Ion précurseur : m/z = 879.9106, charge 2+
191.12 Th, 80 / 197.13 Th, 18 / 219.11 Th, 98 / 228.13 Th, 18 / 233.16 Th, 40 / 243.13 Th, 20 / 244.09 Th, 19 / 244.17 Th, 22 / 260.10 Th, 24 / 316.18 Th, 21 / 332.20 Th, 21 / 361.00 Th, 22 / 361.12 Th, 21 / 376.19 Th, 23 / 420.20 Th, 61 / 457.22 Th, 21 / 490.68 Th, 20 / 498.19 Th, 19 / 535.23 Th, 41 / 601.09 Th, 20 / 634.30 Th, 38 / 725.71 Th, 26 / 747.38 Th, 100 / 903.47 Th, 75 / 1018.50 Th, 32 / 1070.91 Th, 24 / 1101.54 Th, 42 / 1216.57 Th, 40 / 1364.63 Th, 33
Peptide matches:
  AFIFDM(ox)DGVLVDNMR	very high
Modified residues: oxidation on M6
Elemental formula: C77H119N19O24S2
Calculated mass: 1757.8117 Da
Error: -2.9 ppm
Explained intensity: 65%
Bond coverage: 8 of 14
Protein match: Hydrolase, haloacid dehalogenase-like family (CT0014, Q8KGF4)
Location: 11-25
Organism: Chlorobaculum tepidum
Observed mass: 1757.807 Da
Stretches of unproven order: A1-F2, F4-M6, G8-V9, N13-R15
Assignments:
420.20 y3
535.23 y4
634.30 y5
747.38 y6
903.47 y8
1018.50 y9
219.11 b2
332.20 b3
1101.54 y10-CH4SO
1216.57 y11-CH4SO
191.12 a2
361.12 int. DNM
376.19 int. IFD

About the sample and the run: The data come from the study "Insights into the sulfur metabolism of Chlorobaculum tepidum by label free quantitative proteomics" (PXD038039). Source species: Chlorobaculum tepidum TLS. The sample: material: whole cell lysate; time: 20 hours post incubation. Protease used: trypsin. Note that fragmentation was by HCD.